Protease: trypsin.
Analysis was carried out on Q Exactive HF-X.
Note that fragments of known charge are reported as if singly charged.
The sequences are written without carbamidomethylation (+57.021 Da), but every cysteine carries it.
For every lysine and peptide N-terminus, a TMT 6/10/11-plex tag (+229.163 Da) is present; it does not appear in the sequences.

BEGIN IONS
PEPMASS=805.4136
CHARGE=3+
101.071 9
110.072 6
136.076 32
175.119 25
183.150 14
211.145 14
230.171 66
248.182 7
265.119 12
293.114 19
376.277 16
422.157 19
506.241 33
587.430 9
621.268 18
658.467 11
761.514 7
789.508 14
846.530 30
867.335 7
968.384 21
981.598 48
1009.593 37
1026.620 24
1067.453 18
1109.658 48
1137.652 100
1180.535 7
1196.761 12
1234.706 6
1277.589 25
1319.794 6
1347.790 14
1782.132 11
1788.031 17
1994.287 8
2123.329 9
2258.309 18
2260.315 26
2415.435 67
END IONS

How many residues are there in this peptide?
17 residues.

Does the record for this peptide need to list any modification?
The answer is no.

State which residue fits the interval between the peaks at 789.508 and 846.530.
The step is 57.022; glycine (G) has residue mass 57.021 and matches it.

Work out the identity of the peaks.
101.071  immonium Q
136.076  immonium Y
175.119  y1
183.150  int(PL-CO)
211.145  int(PL)
230.171  whole tag
506.241  y4
587.430  b1
621.268  y5
658.467  b2
761.514  a3
789.508  b3
846.530  b4
867.335  y7
968.384  y8
981.598  a5
1009.593  b5
1067.453  y9
1109.658  a6
1137.652  b6
1180.535  y10
1234.706  b7
1277.589  y11
1319.794  a8
1347.790  b8

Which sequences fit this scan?
KAMGYQPLVTMDDAMER (0.99)